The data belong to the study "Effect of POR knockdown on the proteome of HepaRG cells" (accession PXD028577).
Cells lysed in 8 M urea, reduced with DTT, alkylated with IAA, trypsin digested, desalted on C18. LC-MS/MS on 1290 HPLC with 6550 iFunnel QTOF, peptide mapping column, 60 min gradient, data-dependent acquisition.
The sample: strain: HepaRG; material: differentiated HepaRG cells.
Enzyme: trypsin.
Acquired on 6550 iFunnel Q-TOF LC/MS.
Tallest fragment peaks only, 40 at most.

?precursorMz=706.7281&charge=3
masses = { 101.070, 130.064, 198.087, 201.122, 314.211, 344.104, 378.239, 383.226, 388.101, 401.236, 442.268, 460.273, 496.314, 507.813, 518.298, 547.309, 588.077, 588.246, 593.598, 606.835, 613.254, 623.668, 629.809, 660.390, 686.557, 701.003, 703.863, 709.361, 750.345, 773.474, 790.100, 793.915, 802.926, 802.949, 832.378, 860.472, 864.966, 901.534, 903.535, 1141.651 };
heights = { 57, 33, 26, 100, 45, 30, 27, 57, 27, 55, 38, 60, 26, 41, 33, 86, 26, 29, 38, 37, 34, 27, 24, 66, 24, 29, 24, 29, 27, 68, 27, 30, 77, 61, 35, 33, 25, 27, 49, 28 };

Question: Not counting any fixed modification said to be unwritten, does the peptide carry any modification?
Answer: No, nothing to report.

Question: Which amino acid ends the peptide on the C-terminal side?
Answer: K (lysine).

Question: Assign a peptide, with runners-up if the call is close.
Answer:
1. SLLSIPNTDYIQLLSEIAK (confidence 99%)

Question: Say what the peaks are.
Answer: 460.273: y4, 547.309: y5, 660.390: y6, 773.474: y7, 901.534: y8, 507.813: y9++, 802.926: y14++, 201.122: b2, 314.211: b3, 401.236: b4, 442.268: y4-H2O, 378.239: y7-H2O++, 793.915: y14-H2O++, 383.226: b4-H2O, 496.314: b5-H2O, 518.298: int YIQL, 101.070: immonium Q

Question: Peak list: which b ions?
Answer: b2, b3 and b4.

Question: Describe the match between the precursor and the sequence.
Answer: Calc. m/z 706.7279, error +0.2 ppm.

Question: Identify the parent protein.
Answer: Interferon-inducible double-stranded RNA-dependent protein kinase activator A (PRKRA, O75569), residues 232 to 250.